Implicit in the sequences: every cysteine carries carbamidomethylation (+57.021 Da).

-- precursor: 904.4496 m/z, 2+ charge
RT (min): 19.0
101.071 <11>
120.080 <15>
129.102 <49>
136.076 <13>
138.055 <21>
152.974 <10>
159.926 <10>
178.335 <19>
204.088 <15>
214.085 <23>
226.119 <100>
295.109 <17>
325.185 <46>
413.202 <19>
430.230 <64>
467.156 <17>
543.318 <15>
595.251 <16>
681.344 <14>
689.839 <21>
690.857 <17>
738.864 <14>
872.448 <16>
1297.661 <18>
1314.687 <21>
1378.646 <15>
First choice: FM(ox)GDKDGQLEKLPQVS
Probability correct: 90%
Molecular formula: C78H126N20O27S | Error: +1.4 ppm | Matched intensity: 44% | Cleavages seen: 5 of 15 | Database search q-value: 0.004 | Taxon: Homo sapiens | Neutral mass: 1806.885 Da | Cleavage: one end was not made by the enzyme
Assignments:
101.071 <11> (imm. Q)
120.080 <15> (imm. F)
129.102 <49> (?)
136.076 <13> (?)
138.055 <21> (?)
152.974 <10> (?)
159.926 <10> (?)
178.335 <19> (?)
204.088 <15> (?)
214.085 <23> (?)
226.119 <100> (?)
295.109 <17> (b(2))
325.185 <46> (int(PQV))
413.202 <19> (y(4)-NH3)
430.230 <64> (y(4))
467.156 <17> (b(4))
543.318 <15> (y(5))
595.251 <16> (b(5))
681.344 <14> (?)
689.839 <21> (b(12)²⁺)
690.857 <17> (?)
738.864 <14> (?)
872.448 <16> (prec-CH4SO²⁺)
1297.661 <18> (?)
1314.687 <21> (?)
1378.646 <15> (b(12))

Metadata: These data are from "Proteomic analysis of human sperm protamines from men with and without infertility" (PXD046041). The sample was sourced from Homo sapiens. The proteins were cleaved with chymotrypsin. Which instrument? Orbitrap Fusion Lumos.